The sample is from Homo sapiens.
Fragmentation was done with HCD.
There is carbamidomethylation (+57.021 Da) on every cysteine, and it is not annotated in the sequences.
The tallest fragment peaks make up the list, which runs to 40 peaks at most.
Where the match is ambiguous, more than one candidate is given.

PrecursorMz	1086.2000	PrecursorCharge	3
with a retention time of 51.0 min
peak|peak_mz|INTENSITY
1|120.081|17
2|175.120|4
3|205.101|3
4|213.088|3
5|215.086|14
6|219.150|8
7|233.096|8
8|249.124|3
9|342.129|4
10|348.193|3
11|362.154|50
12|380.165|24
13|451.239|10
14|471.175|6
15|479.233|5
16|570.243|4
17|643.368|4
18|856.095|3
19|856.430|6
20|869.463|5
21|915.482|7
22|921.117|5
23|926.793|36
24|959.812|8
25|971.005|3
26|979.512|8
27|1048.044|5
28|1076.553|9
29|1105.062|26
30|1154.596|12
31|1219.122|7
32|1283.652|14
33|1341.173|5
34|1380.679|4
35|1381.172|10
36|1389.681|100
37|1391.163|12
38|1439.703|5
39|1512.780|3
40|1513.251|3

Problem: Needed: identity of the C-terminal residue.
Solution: R (arginine).

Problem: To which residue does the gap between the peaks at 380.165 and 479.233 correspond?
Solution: A residue mass of 99.068, that of valine (V), matches the observed gap of 99.068.

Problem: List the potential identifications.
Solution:
#1 MTFVPDEEVGGHQGMELFVQRPEFHALR - confident, 99%

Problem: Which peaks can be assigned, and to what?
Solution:
- y1 +R, 175.12
- y5, 643.37
- y7 +PE, 869.46
- y15²⁺, 915.48
- y16²⁺ +Q, 979.51
- y17²⁺ +H, 1048.04
- y18²⁺ +G, 1076.55
- y19²⁺ +G, 1105.06
- y20²⁺ +V, 1154.60
- y21²⁺ +E, 1219.12
- y22²⁺ +E, 1283.65
- y24²⁺ +PD, 1389.68
- y25³⁺ +V, 959.81
- b2 +MT, 233.10
- b3 +F, 380.17
- b4 +V, 479.23
- y16-NH3²⁺, 971.01
- y24-H2O²⁺, 1380.68
- y24-NH3²⁺, 1381.17
- b2-H2O, 215.09
- b3-H2O, 362.15
- a2, 205.10
- a4, 451.24
- int PD, 213.09
- int TF, 249.12
- int PDE, 342.13
- int TFV, 348.19
- int PDEE, 471.18
- int PDEEV, 570.24
- imm. F, 120.08